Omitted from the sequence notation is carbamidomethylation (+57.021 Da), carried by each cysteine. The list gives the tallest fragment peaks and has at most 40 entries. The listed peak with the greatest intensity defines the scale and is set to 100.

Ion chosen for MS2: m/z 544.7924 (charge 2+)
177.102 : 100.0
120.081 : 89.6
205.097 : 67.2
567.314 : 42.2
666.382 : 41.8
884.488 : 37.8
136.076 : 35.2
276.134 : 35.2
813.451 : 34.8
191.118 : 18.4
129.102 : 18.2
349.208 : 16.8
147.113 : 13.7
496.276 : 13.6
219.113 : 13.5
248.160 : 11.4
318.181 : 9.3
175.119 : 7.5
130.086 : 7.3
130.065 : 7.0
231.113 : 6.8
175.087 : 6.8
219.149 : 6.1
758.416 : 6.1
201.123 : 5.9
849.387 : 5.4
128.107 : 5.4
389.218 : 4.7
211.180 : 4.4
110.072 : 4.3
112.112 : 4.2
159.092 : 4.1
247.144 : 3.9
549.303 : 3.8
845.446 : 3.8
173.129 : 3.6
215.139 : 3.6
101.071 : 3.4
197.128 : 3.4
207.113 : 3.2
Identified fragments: 147.113 [y1 +K], 248.160 [y2 +T], 349.208 [y3 +T], 496.276 [y4 +F], 567.314 [y5 +A], 666.382 [y6 +V], 813.451 [y7 +F], 884.488 [y8 +A], 205.097 [b2 +GF], 276.134 [b3 +A], 129.102 [y1-H2O], 130.086 [y1-NH3], 549.303 [y5-H2O], 177.102 [a2], 191.118 [FA-CO internal], 219.113 [FA internal], 219.149 [FV-CO internal], 247.144 [FV internal], 318.181 [AFV internal], 389.218 [AFVA internal], 120.081 [immonium F]
Top candidate: GFAFVAFTTK - 99%
PTMs: none
Share of listed intensity explained: 83%
Observed mass: 1087.570 Da
Residues whose order the peaks leave open: G1-F2

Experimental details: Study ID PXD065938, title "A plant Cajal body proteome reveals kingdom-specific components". Source species: Nicotiana benthamiana. Proteins were proteolysed with trypsin. These are deconvoluted peaks, so an ion of higher charge, the precursor included, can appear at its 1+ m/z.